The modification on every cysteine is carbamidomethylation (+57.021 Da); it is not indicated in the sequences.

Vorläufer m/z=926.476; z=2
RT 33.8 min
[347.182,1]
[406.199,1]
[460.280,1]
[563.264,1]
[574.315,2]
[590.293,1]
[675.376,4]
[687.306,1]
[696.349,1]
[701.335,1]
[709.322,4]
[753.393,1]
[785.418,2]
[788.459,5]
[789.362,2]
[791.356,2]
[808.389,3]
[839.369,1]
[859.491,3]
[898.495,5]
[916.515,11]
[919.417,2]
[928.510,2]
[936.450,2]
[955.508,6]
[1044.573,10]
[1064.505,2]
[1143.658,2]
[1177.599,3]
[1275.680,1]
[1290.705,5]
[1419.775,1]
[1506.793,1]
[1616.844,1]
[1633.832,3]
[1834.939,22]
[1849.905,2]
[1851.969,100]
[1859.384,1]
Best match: FAQSQFVQGAITNLTAR
Conf.: very high, 99%
Not ruled out: none close
Modifications: none
Monoisotopic mass: 1850.9639 Da
Bond coverage: 11 of 16
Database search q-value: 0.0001
Protein: Uncharacterized protein (PDIGIT_LOCUS217, A0A9W4XNX6)
Position in protein: 259-275
Species: Periconia digitata
Precursor neutral mass: 1850.937 Da
Stretches of unproven order: F1-A2, S4-Q5, L14-R17
Peaks accounted for:
y4 460.280
y5 574.315
y6 675.376
b6 709.322
y14^2 753.393
y7 788.459
b7-NH3 791.356
b7 808.389
y8 859.491
y9-H2O 898.495
y9 916.515
b8-NH3 919.417
b8 936.450
y10 1044.573
b10 1064.505
y11 1143.658
b11 1177.599
y12 1290.705
y15-NH3 1616.844
y15 1633.832

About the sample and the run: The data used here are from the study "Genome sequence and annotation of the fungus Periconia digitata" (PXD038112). The sample is from Periconia digitata. Experimental condition: strain: Y3 (CNCM I-4278); material: mycelium. Proteins were digested with trypsin. Spectrometer: timsTOF Pro.